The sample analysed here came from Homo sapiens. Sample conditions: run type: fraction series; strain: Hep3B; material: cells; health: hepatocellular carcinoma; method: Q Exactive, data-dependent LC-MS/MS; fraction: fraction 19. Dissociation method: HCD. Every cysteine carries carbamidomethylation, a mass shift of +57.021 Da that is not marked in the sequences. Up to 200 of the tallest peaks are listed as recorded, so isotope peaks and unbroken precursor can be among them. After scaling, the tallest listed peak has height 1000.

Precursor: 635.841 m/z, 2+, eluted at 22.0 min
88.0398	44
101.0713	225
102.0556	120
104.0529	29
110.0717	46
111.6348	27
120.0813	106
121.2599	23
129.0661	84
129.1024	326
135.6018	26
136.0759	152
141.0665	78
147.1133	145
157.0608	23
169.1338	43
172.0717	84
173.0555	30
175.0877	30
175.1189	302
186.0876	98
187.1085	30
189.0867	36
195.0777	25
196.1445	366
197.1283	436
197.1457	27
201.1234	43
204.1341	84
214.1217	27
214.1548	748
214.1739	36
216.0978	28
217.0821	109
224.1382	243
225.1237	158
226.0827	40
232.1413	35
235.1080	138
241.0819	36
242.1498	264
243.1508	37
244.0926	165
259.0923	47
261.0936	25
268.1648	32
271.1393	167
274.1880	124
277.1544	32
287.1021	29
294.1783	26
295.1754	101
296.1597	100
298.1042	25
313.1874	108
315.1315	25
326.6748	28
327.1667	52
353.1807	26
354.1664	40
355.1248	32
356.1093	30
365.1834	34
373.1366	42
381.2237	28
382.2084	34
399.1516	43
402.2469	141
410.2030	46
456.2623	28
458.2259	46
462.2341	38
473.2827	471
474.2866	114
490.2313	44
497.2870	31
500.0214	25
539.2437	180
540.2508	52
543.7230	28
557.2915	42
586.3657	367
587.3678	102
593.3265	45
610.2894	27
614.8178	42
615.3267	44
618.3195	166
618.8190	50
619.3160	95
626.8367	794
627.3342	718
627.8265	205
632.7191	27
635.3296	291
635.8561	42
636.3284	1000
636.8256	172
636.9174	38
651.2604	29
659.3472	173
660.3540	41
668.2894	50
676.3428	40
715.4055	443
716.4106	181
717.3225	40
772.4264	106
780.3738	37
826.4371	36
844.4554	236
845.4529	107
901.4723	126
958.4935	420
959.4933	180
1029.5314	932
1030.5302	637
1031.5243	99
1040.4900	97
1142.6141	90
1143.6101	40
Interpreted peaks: y1 +R = 175.1189, y2 +V = 274.1880, y3 +Q = 402.2469, y4 +A = 473.2827, y5 +I = 586.3657, y6 +E = 715.4055, y7 +E = 844.4554, y8 +N = 958.4935, y9 +A = 1029.5314, y10 +L = 1142.6141, b2 +QL = 242.1498, b3 +A = 313.1874, y7-H2O = 826.4371, b2-H2O = 224.1382, b2-NH3 = 225.1237, b3-H2O = 295.1754, b3-NH3 = 296.1597, b4-NH3 = 410.2030, b5-NH3 = 539.2437, b6-NH3 = 668.2894, a1 = 101.0713, a2 = 214.1548, precursor-H2O++ = 626.8367, int AN = 186.0876, int NE-CO = 216.0978, int NE-H2O = 226.0827, int EE-H2O = 241.0819, int NE = 244.0926, int EE = 259.0923, int ANE = 315.1315, int NEE-H2O = 355.1248, int NEE = 373.1366, imm(E) = 102.0556, b2 13C = 243.1508, y4 13C = 474.2866, b5-NH3 13C = 540.2508, y5 13C = 587.3678, precursor-H2O++ 13C = 627.3342, y6 13C = 716.4106, y7 13C = 845.4529, y8 13C = 959.4933, y9 13C = 1030.5302, y9 13C2 = 1031.5243, y10 13C = 1143.6101
Possible identities:
#1 QLANEEIAQVR - 0.99
Elemental formula: C53H91N17O19
Bonds covered: 10 of 10
Source protein: Transforming acidic coiled-coil-containing protein 3 (TACC3, Q9Y6A5)
Residues: 776-786
Order not fixed by the main ion series: none